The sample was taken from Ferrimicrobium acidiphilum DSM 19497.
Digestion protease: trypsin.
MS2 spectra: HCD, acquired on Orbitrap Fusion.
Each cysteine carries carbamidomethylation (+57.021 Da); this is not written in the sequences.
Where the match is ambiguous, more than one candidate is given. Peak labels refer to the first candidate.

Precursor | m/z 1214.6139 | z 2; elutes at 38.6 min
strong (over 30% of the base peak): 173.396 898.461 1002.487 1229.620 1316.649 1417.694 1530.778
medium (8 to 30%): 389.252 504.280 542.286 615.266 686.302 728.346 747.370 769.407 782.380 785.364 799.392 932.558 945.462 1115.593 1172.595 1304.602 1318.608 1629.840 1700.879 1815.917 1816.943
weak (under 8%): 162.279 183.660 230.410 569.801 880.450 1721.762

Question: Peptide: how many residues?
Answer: The peptide has 24 residues.

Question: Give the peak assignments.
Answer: 389.252: y3; 504.280: y4; 542.286: b5; 728.346: b7; 747.370: y6; 799.392: b8; 880.450: b9-H2O; 898.461: b9; 945.462: y8; 1002.487: y9; 1172.595: y11; 1229.620: y12; 1316.649: y13; 1417.694: y14; 1530.778: y15; 1629.840: y16; 1700.879: y17; 1815.917: y18

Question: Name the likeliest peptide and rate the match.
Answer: LALEDADAVITSGGLGPTQDDITR
Probability: 99%

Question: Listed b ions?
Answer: b5, b7, b8 and b9.

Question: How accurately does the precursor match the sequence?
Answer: From the calculated m/z, 1214.6137, an error of +0.1 ppm follows.

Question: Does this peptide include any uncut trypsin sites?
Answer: Count: 0.